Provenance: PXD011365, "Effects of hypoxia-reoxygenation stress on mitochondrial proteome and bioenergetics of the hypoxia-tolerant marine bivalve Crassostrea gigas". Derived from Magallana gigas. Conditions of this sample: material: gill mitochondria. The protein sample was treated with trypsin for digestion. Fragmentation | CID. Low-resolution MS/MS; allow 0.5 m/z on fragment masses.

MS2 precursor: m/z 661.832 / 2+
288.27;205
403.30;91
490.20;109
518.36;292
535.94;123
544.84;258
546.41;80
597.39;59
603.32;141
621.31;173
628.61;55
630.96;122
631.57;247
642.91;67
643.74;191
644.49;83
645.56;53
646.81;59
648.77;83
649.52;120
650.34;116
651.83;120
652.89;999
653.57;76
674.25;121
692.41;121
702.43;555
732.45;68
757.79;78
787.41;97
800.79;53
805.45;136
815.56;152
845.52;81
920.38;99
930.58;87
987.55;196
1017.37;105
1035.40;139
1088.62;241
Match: SFTGDIAIDDIR - toss-up, 50%; alternatively SFTGDIALDDIR - toss-up, 50%
I/L variants: identical fragment masses.
Measured neutral mass: 1321.649 Da
Peak annotations for the first candidate: 652.89 (precursor-H2O++); 702.43 (y6); 518.36 (y4); 544.84 (y10++); 1088.62 (y10); 288.27 (y2); 987.55 (y9); 621.31 (b6); 815.56 (y7); 603.32 (b6-H2O); 1035.40 (b10); 805.45 (b8); 535.94 (y10-H2O++); 692.41 (b7); 490.20 (b5-H2O); 920.38 (b9); 787.41 (b8-H2O); 403.30 (y3); 930.58 (y8)